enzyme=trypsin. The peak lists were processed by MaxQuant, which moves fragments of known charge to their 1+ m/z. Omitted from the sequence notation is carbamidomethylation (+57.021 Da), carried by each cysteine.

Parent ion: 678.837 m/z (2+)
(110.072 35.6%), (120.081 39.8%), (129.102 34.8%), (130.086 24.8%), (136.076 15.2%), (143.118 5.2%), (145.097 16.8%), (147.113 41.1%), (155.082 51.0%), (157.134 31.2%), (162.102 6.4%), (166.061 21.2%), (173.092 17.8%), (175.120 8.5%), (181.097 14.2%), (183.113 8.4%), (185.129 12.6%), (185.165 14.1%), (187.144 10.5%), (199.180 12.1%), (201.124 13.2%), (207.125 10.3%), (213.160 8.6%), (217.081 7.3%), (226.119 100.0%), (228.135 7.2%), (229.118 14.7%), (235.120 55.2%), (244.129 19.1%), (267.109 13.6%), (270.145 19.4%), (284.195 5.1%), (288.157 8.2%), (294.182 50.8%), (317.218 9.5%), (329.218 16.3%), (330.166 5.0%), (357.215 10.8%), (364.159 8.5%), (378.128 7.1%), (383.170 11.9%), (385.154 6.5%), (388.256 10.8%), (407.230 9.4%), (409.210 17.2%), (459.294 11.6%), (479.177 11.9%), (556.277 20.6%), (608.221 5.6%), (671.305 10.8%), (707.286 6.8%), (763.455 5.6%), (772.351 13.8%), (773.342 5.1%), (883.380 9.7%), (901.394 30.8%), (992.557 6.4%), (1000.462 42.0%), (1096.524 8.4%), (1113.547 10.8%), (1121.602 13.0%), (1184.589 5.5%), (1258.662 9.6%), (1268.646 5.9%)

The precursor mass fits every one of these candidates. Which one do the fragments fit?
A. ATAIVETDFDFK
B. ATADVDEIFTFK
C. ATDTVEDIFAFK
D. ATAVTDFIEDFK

A (ATAIVETDFDFK).

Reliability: 99%
Interpreted peaks:
120.081 imm F
129.102 y1-H2O
130.086 y1-NH3
145.097 a2
147.113 y1
155.082 b2-H2O
157.134 int AI-CO
173.092 b2
185.129 int AI
185.165 int IV-CO
201.124 int VE-CO
213.160 int IV
217.081 int TD
226.119 b3-H2O
229.118 int VE
244.129 b3
284.195 int AIV
294.182 y2
329.218 a4
330.166 int VET
357.215 b4
378.128 int DFD
409.210 y3
479.177 int TDFD
556.277 y4
671.305 y5
772.351 y6
883.380 y7-H2O
901.394 y7
1000.462 y8
1096.524 y9-NH3
1113.547 y9
1184.589 y10